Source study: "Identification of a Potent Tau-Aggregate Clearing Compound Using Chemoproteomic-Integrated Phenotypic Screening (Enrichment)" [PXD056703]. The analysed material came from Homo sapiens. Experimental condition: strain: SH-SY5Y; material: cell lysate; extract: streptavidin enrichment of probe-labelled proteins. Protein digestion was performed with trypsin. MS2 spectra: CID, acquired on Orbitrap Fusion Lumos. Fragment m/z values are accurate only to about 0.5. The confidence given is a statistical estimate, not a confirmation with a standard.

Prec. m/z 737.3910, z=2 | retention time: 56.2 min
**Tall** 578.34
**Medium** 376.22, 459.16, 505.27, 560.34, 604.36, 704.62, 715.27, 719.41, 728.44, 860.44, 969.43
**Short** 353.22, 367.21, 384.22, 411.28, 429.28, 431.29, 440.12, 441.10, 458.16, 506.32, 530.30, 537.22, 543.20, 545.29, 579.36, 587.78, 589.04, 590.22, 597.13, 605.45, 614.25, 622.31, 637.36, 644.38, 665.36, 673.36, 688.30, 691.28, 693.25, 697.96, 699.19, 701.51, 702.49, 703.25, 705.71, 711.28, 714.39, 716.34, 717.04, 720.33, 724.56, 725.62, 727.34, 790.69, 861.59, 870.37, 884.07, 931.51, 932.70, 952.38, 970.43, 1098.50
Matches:
- DALDQAQQVEK[+229.1629] - 99%
Mods: a TMT 6/10/11-plex tag on K11
Calculated mass: 1472.7674 Da
Precursor error: +0.0 ppm
Matched intensity: 33%
Protein match: CAP-Gly domain-containing linker protein 2 (CLIP2, Q9UDT6)
Observed mass: 1472.767 Da
Order taken from the database: D1-A2
Explained peaks:
- y(1), 376.22
- y(2), 505.27
- y(2) isotope, 506.32
- y(7)^2, 530.30
- b(5), 543.20
- y(8)^2, 587.78
- b(6)-17, 597.13
- y(3), 604.36
- y(3) isotope, 605.45
- b(6), 614.25
- y(9)^2, 644.38
- precursor-18^2, 728.44
- y(5), 860.44
- y(5) isotope, 861.59
- b(8), 870.37
- y(6), 931.51
- y(6) isotope, 932.70
- b(9)-17, 952.38
- b(9), 969.43
- b(9) isotope, 970.43
- b(10), 1098.50